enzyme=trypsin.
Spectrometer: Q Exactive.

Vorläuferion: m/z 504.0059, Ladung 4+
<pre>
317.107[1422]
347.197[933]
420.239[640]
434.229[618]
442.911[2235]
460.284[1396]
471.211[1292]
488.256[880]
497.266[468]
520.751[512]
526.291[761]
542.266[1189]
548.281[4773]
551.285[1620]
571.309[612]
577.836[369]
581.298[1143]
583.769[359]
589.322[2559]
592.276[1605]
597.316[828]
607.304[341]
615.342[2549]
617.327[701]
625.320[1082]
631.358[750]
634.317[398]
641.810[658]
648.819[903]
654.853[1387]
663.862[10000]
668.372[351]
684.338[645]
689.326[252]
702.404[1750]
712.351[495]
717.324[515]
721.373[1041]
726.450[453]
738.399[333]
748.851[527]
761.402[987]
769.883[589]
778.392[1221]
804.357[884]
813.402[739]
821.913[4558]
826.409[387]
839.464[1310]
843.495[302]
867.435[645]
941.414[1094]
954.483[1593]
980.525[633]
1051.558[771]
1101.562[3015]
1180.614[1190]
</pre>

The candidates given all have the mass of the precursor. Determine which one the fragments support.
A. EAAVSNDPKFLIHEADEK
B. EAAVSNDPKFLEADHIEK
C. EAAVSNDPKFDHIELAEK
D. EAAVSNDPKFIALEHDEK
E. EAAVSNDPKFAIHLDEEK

It is C, EAAVSNDPKFDHIELAEK.

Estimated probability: 99%
Marked peaks: y3 at 347.20 | y7 2+ at 420.24 | y11 3+ at 442.91 | y4 at 460.28 | int DPKF at 488.26 | y14 3+ at 548.28 | y9 2+ at 551.29 | y5-H2O at 571.31 | y15 3+ at 581.30 | y5 at 589.32 | y11-H2O 2+ at 654.85 | y11 2+ at 663.86 | y6 at 702.40 | y12 2+ at 721.37 | int PKFDHI at 738.40 | y13-NH3 2+ at 769.88 | y13 2+ at 778.39 | y14-NH3 2+ at 813.40 | y14 2+ at 821.91 | y7 at 839.46 | y8 at 954.48 | y9 at 1101.56